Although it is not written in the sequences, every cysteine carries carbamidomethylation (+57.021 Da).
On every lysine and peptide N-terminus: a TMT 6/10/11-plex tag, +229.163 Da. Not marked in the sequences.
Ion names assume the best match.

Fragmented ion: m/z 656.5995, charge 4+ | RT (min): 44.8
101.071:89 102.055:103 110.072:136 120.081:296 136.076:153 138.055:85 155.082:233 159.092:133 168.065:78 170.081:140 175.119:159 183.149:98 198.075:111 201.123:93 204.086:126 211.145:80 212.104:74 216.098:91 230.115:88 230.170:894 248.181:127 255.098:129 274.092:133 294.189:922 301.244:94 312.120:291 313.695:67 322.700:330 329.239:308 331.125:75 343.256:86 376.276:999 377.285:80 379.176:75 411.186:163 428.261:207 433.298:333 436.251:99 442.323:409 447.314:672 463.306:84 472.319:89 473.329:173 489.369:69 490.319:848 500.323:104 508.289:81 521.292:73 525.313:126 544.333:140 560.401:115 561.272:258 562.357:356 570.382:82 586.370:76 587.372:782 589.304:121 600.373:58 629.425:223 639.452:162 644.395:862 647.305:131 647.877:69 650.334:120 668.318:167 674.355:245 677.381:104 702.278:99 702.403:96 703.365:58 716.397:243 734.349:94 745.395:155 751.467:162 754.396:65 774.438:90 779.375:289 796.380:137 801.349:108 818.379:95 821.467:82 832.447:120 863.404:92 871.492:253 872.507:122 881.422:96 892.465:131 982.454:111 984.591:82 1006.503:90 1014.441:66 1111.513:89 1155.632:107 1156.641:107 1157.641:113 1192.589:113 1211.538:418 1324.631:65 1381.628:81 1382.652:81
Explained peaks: {"cleaved tag": 230.170, "b3": 561.272, "b4": 674.355, "b9++": 716.397, "y5": 668.318, "y1": 175.119, "b5": 745.395, "imm Y": 136.076, "y6": 796.380, "imm W": 159.092, "y11++": 832.447, "y9": 1192.589, "y7": 982.454, "imm E": 102.055, "imm Q": 101.071, "b11++": 821.467, "y4": 508.289}
Candidate: DSELASQNKPLWQCYLGR (0.90)
Mods: only the fixed ones | Molecular formula: C110[13C]8H185N29[15N]2O34S | Theoretical neutral mass: 2622.3630 Da | Precursor error: +2.2 ppm | Share of listed intensity explained: 17% | Bond coverage: 10 of 17 | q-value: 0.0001 | Neutral mass: 2622.369 Da | Order taken from the database: D1-E3, S6-Q7, N8-K9, P10-L11, Y15-G17

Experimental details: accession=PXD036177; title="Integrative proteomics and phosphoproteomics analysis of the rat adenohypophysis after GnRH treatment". The sample was obtained from Rattus norvegicus. Recorded for this sample: material: adenohypophysis; multiplexed conditions: negative control and GnRH (gonadorelin) treated. Protein cleavage by trypsin. MS instrument: Q Exactive HF | fragmentation: HCD.